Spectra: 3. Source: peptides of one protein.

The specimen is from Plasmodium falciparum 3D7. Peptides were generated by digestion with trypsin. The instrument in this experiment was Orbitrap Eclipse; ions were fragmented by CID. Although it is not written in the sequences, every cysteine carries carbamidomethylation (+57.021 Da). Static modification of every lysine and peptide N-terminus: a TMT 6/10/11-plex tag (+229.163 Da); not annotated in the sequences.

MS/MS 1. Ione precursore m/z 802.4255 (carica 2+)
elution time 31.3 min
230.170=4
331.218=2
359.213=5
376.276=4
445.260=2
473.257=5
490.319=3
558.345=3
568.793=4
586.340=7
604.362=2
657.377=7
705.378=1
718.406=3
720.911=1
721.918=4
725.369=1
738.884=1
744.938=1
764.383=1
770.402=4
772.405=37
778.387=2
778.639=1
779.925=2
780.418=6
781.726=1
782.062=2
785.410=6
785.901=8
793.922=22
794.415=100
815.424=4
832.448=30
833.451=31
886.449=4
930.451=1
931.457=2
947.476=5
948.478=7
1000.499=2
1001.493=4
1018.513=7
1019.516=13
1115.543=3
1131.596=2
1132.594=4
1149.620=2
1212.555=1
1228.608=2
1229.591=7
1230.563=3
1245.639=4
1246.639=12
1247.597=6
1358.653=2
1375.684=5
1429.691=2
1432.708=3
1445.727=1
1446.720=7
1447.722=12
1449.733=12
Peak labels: y1 = 376.276, y2 = 490.319, y3 = 604.362, y4 = 718.406, y5 = 832.448, y6 = 947.476, y7 = 1018.513, y8 = 1131.596, y9 = 1245.639, b1 = 359.213, b2 = 473.257, b3 = 586.340, b4 = 657.377, b5 = 772.405, b6 = 886.449, b7 = 1000.499, y5-NH3 = 815.424, y6-NH3 = 930.451, y7-NH3 = 1001.493, y9-NH3 = 1228.608, a1 = 331.218, a2 = 445.260, a3 = 558.345, cleaved tag = 230.170, y5 13C = 833.451
Best hit: ENLADNNNNK [confident, 99%]

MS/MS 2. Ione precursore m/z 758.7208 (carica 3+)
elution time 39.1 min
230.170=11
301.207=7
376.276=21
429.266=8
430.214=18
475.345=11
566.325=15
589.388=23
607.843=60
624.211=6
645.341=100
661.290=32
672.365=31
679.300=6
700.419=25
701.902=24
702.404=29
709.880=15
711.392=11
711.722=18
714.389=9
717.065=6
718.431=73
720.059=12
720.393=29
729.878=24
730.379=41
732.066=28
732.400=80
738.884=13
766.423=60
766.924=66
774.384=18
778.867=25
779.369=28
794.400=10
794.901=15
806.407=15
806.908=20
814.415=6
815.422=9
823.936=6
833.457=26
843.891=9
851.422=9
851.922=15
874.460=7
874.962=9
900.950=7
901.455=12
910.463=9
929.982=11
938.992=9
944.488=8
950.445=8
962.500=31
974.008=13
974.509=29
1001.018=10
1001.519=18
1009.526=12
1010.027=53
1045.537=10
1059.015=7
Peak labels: y1 = 376.276, y2 = 475.345, y3 = 589.388, y4 = 718.431, y5 = 833.457, y6 = 962.500, b1 = 301.207, b2 = 429.266, b4 = 645.341, b5 = 774.384, b6^2 = 566.325, b9^2 = 778.867, y4-H2O = 700.419, y6-H2O = 944.488, y7-H3PO4 = 1045.537, y8-H3PO4^2 = 701.902, y9-H3PO4^2 = 766.423, y9-H2O^2 = 806.407, y10-H3PO4^2 = 823.936, y11-H3PO4^2 = 874.460, b7-H3PO4^2 = 607.843, b8-H3PO4^2 = 672.365, b9-H3PO4^2 = 729.878, b10-H3PO4^2 = 794.400, b11-H3PO4^2 = 851.422, b12-H3PO4^2 = 900.950, cleaved tag = 230.170, y8-H3PO4^2 13C = 702.404, b9-H3PO4^2 13C = 730.379, y9-H3PO4^2 13C = 766.924, b9^2 13C = 779.369, b10-H3PO4^2 13C = 794.901, y9-H2O^2 13C = 806.908, b11-H3PO4^2 13C = 851.922, y11-H3PO4^2 13C = 874.962, b12-H3PO4^2 13C = 901.455
Best hit: AQTDEKT[+79.9663]EDENVK [confident, 99%]

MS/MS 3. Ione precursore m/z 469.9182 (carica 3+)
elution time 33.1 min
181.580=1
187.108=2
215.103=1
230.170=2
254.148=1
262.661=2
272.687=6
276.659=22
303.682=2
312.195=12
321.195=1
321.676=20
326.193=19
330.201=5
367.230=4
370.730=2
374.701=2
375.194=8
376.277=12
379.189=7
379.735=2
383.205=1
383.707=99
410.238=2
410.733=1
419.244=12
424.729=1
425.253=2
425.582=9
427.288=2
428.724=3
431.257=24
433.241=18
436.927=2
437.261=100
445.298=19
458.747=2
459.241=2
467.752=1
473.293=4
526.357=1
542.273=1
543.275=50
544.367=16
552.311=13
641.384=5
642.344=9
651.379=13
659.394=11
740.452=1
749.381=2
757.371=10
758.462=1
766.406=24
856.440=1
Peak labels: y1 = 376.277, y2 = 543.275, y3 = 642.344, y3^2 = 321.676, y4 = 757.371, y4^2 = 379.189, y5 = 856.440, y5^2 = 428.724, b1 = 367.230, b3 = 552.311, b3^2 = 276.659, b4 = 651.379, b4^2 = 326.193, b5 = 766.406, b5^2 = 383.707, b6^2 = 433.241, y2-H3PO4 = 445.298, y3-H3PO4 = 544.367, y3-H3PO4^2 = 272.687, y4-H3PO4 = 659.394, y4-H3PO4^2 = 330.201, y5-H3PO4 = 758.462, y5-H3PO4^2 = 379.735, b5-NH3 = 749.381, b5-H2O^2 = 374.701, b5-NH3^2 = 375.194, b6-NH3^2 = 424.729, b7-H3PO4^2 = 467.752, precursor-H3PO4^3 = 437.261, internal VD-CO = 187.108, internal VD = 215.103, cleaved tag = 230.170
Best hit: HANVDVS[+79.9663]K [confident, 99%]

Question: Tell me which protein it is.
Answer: Chromodomain-helicase-DNA-binding protein 1 homolog, putative (PF3D7_1023900, Q8IJG6).